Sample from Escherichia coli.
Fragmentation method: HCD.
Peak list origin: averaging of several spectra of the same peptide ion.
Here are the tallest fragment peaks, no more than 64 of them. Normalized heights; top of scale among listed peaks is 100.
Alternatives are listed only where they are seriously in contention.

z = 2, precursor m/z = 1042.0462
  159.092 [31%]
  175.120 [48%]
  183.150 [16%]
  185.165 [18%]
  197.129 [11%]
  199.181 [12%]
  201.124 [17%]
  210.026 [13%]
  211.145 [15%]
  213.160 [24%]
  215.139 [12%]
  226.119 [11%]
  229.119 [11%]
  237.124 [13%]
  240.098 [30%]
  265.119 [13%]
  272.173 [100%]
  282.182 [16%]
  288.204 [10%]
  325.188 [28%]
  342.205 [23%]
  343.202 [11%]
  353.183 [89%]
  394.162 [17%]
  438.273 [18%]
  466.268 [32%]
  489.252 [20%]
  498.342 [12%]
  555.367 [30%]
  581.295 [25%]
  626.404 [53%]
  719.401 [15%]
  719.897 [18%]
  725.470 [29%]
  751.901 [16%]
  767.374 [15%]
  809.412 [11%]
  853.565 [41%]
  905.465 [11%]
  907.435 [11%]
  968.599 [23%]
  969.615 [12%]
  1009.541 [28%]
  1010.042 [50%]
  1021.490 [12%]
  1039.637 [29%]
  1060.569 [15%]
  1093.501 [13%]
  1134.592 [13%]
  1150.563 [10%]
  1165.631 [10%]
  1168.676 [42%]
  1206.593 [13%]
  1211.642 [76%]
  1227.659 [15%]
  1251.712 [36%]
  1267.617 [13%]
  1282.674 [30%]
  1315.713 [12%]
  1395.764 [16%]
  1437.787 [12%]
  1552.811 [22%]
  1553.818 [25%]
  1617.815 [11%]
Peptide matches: {"TVAAMDVLAPGIGEIIGGS(+27.99)QR": "fairly confident, 90%"}
Cleavages seen: 6 of 20; Protein: Asparagine--tRNA ligase (asnS, P0A8M0); Position in protein: 376-396
What each peak is:
175.120	y(1)
201.124	b(2)
325.188	b(4)-H2O
343.202	b(4)
1211.642	y(12)
1282.674	y(13)
1395.764	y(14)